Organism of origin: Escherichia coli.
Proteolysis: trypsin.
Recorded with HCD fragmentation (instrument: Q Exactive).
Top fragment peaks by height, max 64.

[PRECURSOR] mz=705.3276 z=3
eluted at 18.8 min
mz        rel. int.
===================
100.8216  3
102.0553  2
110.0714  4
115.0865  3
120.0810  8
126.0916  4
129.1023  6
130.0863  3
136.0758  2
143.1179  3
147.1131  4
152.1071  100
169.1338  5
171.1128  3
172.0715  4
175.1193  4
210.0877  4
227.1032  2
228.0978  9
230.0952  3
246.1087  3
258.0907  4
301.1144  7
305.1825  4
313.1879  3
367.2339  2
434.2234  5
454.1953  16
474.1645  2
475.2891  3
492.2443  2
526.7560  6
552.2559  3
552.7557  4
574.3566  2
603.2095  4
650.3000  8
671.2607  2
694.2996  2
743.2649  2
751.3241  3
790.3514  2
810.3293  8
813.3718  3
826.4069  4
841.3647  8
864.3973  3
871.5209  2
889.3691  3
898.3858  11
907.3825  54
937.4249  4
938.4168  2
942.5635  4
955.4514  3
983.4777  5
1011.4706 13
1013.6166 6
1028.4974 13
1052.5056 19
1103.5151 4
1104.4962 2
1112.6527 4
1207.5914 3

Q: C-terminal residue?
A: The residue is lysine (K).

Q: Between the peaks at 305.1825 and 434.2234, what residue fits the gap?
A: For a gap of 129.0409, the match is glutamate (E), with residue mass 129.0426.

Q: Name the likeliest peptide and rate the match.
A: FPEHC[Carbamidomethyl]GIGIK[Crotonyl]PC[Carbamidomethyl]SEEGTK
Posterior probability: 99%

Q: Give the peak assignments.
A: 907.3825 (y8), 454.1953 (y8++), 1011.4706 (b9), 898.3858 (b8), 650.3000 (y6), 841.3647 (b7), 120.0810 (Imm-F), 810.3293 (y7), 129.1023 (y1-H2O), 983.4777 (a9), 434.2234 (y4), 603.2095 (internal PC[Carbamidomethyl]SEE), 147.1131 (y1), 110.0714 (Imm-H), 552.7557 (y9++ iso1), 305.1825 (y3), 813.3718 (a7), 889.3691 (y8-H2O), 552.2559 (y9++), 1207.5914 (b10), 130.0863 (y1-NH3), 102.0553 (Imm-E), 367.2339 (internal GIK[Crotonyl]), 671.2607 (b5), 474.1645 (internal PC[Carbamidomethyl]SE), 694.2996 (internal PEHC[Carbamidomethyl]GI)